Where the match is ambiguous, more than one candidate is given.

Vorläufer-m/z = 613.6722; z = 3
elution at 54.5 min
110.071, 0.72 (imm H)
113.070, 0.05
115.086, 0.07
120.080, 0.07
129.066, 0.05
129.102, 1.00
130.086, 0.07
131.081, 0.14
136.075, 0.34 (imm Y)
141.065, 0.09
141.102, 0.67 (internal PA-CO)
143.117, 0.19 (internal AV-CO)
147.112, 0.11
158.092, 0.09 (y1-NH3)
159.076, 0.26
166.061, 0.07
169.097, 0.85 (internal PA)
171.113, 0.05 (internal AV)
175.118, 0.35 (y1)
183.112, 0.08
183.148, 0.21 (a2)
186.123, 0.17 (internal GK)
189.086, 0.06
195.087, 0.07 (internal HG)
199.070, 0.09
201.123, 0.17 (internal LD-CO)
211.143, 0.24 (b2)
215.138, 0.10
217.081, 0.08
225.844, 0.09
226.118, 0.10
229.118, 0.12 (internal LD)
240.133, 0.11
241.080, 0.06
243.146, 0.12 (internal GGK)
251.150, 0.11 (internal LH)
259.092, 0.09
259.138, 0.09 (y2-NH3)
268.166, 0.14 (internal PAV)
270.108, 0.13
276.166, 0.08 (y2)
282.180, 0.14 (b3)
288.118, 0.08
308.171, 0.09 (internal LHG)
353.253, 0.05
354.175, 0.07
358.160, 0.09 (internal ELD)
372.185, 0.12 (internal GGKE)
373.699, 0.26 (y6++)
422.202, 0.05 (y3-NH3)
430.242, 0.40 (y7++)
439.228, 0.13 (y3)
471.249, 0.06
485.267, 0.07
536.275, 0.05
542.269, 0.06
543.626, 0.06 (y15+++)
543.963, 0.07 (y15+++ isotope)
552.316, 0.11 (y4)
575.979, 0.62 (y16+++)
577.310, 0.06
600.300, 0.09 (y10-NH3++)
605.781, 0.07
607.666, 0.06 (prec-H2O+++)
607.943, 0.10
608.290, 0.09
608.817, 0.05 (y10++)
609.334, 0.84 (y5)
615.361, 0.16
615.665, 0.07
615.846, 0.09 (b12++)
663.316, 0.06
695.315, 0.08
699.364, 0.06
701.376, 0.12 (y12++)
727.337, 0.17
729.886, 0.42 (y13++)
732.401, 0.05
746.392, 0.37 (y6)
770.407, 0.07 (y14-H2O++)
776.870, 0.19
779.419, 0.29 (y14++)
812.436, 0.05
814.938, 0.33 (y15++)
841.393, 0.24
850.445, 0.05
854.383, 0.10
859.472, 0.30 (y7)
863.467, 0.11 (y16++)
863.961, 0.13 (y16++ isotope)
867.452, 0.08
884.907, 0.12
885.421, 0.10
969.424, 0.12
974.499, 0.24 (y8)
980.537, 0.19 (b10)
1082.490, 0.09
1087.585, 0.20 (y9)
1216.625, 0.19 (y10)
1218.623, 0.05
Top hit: IPAVGGKELDLHGLYTR
Est. probability: 0.99
PTMs: none
Monoisotopic mass: 1838.0050 Da
Intensity explained: 66%
Backbone bonds with an ion: 15 of 16
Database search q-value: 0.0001
Source protein: AT-rich interactive domain-containing protein 2 (ARID2, Q68CP9)
Species: Homo sapiens

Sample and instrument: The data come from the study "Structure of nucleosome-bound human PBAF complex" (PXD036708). Organism of origin: Homo sapiens. Digestion: trypsin. Which instrument and fragmentation? Q Exactive and HCD.